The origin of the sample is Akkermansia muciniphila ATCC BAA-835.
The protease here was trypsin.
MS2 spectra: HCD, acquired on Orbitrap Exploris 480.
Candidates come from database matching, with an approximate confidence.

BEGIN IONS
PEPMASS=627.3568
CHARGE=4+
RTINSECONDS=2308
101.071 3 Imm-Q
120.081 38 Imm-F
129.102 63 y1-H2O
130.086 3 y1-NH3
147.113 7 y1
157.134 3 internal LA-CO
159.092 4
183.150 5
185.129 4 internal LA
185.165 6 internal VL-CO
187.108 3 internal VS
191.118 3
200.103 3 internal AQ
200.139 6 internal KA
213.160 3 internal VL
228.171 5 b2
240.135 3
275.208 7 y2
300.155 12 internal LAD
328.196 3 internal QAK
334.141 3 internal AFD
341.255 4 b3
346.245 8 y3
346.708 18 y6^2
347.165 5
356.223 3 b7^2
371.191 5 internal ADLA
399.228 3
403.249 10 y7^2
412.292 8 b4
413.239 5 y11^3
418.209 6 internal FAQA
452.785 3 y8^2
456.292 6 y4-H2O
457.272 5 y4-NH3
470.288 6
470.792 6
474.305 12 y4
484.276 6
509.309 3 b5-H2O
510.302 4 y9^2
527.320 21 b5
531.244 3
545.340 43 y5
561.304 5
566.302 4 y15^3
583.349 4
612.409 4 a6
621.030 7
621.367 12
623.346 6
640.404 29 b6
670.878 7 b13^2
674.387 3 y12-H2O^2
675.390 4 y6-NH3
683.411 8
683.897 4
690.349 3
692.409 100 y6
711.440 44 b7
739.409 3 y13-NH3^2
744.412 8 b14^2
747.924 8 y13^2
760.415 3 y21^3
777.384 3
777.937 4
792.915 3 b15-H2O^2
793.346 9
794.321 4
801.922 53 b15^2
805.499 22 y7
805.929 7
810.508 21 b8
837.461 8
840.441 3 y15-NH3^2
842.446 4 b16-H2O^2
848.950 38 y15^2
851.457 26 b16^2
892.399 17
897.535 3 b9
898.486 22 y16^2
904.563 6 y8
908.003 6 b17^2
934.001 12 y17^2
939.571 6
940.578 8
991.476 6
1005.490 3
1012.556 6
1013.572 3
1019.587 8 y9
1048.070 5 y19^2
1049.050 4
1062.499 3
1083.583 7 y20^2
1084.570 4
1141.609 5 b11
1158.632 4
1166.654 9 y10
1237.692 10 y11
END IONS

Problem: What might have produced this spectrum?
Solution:
  KVLADLAVSDEKAFDVIFAQAKK - 99%

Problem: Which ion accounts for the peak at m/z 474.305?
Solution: Ion y4 is the peak at m/z 474.305: the last 4 residues (QAKK), charge 1+.